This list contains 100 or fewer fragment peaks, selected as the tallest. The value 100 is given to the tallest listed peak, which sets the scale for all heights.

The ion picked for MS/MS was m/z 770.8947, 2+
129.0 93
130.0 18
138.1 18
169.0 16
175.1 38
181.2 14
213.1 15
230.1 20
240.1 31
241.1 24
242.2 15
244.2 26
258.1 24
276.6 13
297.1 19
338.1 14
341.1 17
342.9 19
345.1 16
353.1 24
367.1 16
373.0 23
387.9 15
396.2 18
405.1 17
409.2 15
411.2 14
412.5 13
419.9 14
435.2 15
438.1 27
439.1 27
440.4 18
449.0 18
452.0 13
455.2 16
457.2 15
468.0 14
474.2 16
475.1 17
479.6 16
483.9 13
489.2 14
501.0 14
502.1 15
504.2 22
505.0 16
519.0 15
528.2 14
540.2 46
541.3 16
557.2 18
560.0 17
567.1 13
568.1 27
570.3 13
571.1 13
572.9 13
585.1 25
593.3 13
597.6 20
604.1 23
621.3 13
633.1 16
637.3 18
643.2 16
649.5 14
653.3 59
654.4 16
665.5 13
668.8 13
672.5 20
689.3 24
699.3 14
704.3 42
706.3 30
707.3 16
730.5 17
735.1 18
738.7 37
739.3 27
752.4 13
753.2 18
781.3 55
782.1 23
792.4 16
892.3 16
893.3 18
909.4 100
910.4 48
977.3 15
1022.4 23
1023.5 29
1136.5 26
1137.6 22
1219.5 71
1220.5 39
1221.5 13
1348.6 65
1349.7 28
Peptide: KEM[Oxidation]NIQQLTTYR
Certainty: 99%
PTMs: oxidation on M3; Molecular formula: C65H109N19O22S; Mass error: +2.2 ppm; Intensity explained: 33%; Cleavages seen: 10 of 11; Organism: Mus musculus; Observed mass: 1539.775 Da; Order taken from the database: K1-E2
Fragment matches:
y(1)+ 175.1
y(2)+ 338.1
y(3)+ 439.1
y(4)+ 540.2
y(5)+ 653.3
y(6)+ 781.3
y(7)+ 909.4
y(7)++ 455.2
y(8)+ 1022.4
y(9)+ 1136.5
b(2)+ 258.1
b(3)+ 405.1
b(4)+ 519.0
b(2)-H2O+ 240.1
b(4)-NH3+ 502.1
b(11)-H2O+ 1348.6
a(2)+ 230.1
y(4)+ iso1 541.3
y(5)+ iso1 654.4
y(6)+ iso1 782.1
y(7)+ iso1 910.4
y(9)+ iso1 1137.6
b(11)-H2O+ iso1 1349.7

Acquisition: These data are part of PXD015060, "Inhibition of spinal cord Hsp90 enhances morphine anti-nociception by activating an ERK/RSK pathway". Sample origin: Mus musculus. Conditions of this sample: material: spinal cord lysate; extract: SDS-PAGE gel slice, in-gel trypsin digest. Which instrument? Orbitrap Fusion Lumos. The fragment scans are low resolution (about ±0.5 m/z).